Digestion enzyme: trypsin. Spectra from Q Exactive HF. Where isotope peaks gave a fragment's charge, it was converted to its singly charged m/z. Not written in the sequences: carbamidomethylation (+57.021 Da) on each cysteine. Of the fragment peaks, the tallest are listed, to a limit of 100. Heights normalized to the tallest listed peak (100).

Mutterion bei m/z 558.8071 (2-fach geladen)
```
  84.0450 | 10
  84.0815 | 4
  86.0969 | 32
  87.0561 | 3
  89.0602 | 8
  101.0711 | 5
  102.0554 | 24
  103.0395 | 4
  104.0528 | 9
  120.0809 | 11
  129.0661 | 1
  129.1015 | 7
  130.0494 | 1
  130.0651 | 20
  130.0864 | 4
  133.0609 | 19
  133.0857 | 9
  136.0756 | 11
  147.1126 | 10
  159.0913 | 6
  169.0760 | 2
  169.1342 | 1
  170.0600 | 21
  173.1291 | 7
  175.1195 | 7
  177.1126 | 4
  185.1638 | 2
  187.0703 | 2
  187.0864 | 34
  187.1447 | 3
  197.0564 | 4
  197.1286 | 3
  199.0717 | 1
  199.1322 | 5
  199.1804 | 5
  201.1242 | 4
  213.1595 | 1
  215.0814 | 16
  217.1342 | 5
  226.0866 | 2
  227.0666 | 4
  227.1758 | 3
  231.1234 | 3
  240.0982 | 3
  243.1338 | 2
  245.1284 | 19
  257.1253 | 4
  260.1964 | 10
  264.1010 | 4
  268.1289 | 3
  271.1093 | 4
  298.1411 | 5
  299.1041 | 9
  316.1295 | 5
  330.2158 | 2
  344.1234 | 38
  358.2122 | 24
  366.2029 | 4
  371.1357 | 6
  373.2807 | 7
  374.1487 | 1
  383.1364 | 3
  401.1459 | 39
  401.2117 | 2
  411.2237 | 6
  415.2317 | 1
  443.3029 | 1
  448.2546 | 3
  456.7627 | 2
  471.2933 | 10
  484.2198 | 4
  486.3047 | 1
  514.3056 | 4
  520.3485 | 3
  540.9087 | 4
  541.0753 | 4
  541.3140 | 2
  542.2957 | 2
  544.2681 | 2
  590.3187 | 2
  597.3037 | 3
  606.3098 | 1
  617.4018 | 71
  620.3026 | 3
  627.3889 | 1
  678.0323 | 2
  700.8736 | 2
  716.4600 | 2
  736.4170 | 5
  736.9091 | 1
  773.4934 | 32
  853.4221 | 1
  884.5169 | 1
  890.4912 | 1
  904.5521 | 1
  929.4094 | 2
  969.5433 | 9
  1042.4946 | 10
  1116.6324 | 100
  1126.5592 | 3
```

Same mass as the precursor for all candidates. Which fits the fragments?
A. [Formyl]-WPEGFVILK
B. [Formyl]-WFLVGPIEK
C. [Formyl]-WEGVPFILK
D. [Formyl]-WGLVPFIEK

It's C: [Formyl]-WEGVPFILK. The b and y ions that match come to 4 for A, 2 for B, 9 for C and 2 for D.

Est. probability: 90%
Peak assignments: 84.0450 [imm. E-H2O], 84.0815 [imm. K-NH3], 86.0969 [imm. L/I], 102.0554 [imm. E], 120.0809 [imm. F], 129.1015 [y1-H2O], 130.0864 [y1-NH3], 147.1126 [y1], 159.0913 [imm. W], 187.0864 [a1], 215.0814 [b1], 260.1964 [y2], 316.1295 [a2], 344.1234 [b2], 358.2122 [internal-PFI], 373.2807 [y3], 383.1364 [b3-H2O], 401.1459 [b3], 471.2933 [internal-PFIL], 520.3485 [y4], 617.4018 [y5], 773.4934 [y7], 884.5169 [y8-H2O]